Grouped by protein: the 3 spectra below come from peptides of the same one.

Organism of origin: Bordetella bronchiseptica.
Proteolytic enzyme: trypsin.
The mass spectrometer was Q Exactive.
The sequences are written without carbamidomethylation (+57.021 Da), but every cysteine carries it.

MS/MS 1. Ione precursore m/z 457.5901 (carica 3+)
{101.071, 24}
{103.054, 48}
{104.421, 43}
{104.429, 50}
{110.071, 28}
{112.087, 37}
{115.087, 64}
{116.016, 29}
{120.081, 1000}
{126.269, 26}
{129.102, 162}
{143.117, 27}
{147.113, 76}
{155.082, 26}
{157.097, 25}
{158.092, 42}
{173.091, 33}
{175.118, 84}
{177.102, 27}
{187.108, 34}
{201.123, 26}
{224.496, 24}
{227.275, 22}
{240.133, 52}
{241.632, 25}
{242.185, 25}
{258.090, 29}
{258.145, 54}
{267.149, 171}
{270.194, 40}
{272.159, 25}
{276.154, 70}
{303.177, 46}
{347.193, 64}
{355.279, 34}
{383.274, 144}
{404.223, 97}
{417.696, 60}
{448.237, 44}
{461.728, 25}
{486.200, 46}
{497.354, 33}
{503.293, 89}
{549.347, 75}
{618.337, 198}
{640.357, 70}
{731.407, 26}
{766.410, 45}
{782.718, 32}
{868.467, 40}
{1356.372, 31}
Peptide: RIIPCLDVTAGR, probability 0.99
Fragment matches: 112.087 = Imm-R-17 | 158.092 = y1-17 | 175.118 = y1 | 270.194 = b2 | 303.177 = y3 | 355.279 = a3 | 383.274 = b3 | 404.223 = y4 | 503.293 = y5 | 640.357 = b5 | 731.407 = y7 | 868.467 = b7

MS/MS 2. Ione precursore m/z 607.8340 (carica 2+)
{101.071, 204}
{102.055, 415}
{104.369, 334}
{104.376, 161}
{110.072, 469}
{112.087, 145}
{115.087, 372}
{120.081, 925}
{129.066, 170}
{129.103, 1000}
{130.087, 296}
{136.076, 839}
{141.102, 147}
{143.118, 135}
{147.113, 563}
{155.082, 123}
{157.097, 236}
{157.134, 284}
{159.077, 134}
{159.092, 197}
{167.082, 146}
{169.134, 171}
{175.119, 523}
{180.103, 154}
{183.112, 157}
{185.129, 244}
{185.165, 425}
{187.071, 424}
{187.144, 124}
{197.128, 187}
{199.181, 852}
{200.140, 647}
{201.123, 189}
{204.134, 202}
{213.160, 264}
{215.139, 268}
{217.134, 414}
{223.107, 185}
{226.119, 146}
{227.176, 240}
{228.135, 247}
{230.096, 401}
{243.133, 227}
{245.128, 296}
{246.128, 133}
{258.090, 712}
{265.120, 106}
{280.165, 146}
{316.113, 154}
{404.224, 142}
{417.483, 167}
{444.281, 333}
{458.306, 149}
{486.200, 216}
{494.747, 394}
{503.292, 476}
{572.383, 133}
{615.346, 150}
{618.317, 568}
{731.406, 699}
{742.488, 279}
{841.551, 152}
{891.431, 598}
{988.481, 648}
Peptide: IIPCLDVTAGR, probability 0.99
Fragment matches: 112.087 = Imm-R-17 | 175.119 = y1 | 199.181 = a2 | 227.176 = b2 | 404.224 = y4 | 486.200 = int(PCLD) | 494.747 = y9^2 | 503.292 = y5 | 618.317 = y6 | 731.406 = y7 | 891.431 = y8 | 988.481 = y9

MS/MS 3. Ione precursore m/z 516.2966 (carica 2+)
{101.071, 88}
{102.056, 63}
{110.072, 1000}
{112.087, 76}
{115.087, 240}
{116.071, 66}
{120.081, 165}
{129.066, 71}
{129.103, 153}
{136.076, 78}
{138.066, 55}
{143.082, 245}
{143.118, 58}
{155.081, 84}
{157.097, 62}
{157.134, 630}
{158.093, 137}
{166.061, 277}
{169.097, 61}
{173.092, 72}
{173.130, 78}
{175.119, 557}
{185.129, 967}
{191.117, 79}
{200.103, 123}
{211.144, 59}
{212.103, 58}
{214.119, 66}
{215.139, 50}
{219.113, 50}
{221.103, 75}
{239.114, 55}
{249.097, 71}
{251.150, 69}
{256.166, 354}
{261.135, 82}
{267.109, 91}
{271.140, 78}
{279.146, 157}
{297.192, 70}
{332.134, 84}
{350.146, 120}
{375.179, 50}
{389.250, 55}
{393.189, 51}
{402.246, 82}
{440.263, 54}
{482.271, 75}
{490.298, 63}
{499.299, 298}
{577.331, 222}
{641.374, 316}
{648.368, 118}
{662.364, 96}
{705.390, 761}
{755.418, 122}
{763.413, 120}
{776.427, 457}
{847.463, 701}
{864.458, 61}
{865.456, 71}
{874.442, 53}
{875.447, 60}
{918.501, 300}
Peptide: IAAAGASTLTR, probability 0.99
Fragment matches: 101.071 = int(AG-28) | 112.087 = Imm-R-17 | 115.087 = int(AA-28) | 129.066 = int(AG) | 143.082 = int(AA) | 157.134 = a2 | 158.093 = y1-17 | 175.119 = y1 | 185.129 = b2 | 200.103 = int(AAG) | 214.119 = int(AAA) | 215.139 = int(TL) | 256.166 = b3 | 271.140 = int(AAAG) | 389.250 = y3 | 490.298 = y4 | 577.331 = y5 | 648.368 = y6 | 705.390 = y7 | 776.427 = y8 | 847.463 = y9 | 918.501 = y10

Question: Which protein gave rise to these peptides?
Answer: Imidazole glycerol phosphate synthase subunit HisF (hisF, Q7WDX9).

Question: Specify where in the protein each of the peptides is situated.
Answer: IAAAGASTLTR (6-16), RIIPCLDVTAGR (17-28), IIPCLDVTAGR (18-28).

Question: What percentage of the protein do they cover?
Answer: Residues covered: 23; residues in the protein: 269; coverage: 9%.